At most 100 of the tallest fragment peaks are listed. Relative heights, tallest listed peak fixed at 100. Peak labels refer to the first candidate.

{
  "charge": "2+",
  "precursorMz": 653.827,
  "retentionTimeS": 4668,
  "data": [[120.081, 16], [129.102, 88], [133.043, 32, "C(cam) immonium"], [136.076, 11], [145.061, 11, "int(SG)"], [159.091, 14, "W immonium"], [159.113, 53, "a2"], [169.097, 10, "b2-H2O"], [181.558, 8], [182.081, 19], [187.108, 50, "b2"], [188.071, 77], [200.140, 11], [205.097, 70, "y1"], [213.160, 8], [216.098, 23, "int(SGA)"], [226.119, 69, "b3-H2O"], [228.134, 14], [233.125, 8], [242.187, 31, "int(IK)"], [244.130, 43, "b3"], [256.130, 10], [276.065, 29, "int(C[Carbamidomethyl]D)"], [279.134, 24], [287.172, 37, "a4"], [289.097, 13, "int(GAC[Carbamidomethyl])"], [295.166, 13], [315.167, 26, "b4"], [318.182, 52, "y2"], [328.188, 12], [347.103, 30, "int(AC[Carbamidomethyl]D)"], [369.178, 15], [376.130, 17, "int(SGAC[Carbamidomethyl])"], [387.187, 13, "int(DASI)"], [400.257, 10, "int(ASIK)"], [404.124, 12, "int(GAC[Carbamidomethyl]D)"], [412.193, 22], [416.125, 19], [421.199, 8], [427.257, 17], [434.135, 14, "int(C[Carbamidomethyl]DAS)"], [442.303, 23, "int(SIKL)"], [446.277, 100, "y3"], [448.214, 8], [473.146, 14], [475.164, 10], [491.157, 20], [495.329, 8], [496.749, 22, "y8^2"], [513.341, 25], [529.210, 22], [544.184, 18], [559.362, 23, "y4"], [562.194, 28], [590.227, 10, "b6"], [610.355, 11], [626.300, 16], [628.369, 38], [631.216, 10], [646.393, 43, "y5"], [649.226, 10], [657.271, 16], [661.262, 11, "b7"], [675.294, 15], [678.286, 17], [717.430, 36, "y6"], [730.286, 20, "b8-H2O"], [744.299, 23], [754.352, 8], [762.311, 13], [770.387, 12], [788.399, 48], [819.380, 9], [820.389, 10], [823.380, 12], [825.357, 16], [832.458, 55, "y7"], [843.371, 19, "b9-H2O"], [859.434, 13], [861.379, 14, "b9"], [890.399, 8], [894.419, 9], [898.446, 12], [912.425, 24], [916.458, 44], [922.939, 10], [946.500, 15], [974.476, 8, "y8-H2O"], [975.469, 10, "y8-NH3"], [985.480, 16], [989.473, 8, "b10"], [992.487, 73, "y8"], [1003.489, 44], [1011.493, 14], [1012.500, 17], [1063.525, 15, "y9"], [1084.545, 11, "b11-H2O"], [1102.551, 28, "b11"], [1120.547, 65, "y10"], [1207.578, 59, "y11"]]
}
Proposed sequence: VSGAC[Carbamidomethyl]DASIKLW
ID confidence: 0.99
Theoretical neutral mass: 1305.6387 Da
Protein's organism: Homo sapiens

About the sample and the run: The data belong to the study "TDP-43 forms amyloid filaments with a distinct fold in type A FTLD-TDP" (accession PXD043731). The sample was obtained from Homo sapiens. For digestion, chymotrypsin was used. The instrument in this experiment was Orbitrap Eclipse; ions were fragmented by HCD.